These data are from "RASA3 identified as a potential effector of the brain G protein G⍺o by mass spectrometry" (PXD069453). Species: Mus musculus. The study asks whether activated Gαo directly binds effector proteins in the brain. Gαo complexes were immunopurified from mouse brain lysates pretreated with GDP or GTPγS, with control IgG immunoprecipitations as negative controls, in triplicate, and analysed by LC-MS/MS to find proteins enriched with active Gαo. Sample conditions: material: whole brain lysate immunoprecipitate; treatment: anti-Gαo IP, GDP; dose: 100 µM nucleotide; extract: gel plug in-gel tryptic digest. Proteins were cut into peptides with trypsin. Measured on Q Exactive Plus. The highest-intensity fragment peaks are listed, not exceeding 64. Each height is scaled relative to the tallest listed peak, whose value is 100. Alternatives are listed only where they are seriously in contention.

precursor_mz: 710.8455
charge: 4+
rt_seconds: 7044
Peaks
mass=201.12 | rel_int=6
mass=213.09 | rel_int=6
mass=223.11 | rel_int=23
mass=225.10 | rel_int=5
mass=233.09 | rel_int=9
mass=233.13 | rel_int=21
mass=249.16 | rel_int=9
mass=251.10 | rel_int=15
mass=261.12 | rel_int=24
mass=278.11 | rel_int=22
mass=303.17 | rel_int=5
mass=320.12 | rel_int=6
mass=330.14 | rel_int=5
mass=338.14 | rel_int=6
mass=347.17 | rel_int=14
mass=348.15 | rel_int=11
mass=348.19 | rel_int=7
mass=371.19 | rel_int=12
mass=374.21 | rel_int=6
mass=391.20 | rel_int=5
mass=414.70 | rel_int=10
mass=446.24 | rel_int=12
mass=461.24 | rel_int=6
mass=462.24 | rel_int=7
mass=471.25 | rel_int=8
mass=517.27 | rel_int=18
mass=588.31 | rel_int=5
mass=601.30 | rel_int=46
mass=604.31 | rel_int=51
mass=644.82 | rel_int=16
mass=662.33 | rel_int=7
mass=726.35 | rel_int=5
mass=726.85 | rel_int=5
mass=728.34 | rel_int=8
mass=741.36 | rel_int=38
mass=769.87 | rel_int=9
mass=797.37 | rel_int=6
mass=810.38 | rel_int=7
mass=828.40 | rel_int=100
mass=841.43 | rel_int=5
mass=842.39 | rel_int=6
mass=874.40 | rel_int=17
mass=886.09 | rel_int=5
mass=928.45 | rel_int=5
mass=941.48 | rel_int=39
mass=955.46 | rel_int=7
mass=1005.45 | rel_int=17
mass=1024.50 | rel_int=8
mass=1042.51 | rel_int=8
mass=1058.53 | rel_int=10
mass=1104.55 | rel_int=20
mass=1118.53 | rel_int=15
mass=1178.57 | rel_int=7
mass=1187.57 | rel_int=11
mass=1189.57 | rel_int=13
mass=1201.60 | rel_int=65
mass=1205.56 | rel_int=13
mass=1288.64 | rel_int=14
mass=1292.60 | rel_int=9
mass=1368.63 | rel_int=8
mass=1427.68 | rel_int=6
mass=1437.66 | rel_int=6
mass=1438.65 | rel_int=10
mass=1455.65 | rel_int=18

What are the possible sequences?
AIYNIDRPDMISYSPYISHSAVGDR
Conf.: 99%

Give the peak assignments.
201.12 [internal-IS]; 213.09 [internal-PD]; 223.11 [internal-SY-CO]; 225.10 [internal-SH]; 233.09 [internal-SY-H2O]; 233.13 [internal-PY-CO]; 251.10 [internal-SY]; 261.12 [internal-PY]; 278.11 [internal-YN]; 320.12 [internal-SYS-H2O]; 330.14 [y3-NH3]; 338.14 [internal-SYS]; 347.17 [y3]; 348.15 [internal-YSP]; 348.19 [b3]; 371.19 [y7 2+]; 374.21 [internal-PYI]; 391.20 [internal-IYN]; 414.70 [y8 2+]; 446.24 [y4]; 461.24 [internal-SPYI]; 462.24 [b4]; 471.25 [y9 2+]; 517.27 [y5]; 601.30 [y11 2+]; 604.31 [y6]; 644.82 [y12 2+]; 726.35 [y13 2+]; 726.85 [y13 2+ 13C]; 741.36 [y7]; 769.87 [y14 2+]; 810.38 [y8-H2O]; 828.40 [y8]; 886.09 [y23 3+]; 941.48 [y9]; 1058.53 [b9]; 1104.55 [y10]; 1189.57 [b10]; 1201.60 [y11]; 1288.64 [y12]

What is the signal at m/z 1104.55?
Peak m/z 1104.55 -> y10: the last 10 residues (YISHSAVGDR), charge 1+.

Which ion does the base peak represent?
At m/z 828.40 the ion is y8, which denotes the last 8 residues (SHSAVGDR), charge 1+.

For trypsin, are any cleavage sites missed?
It has none.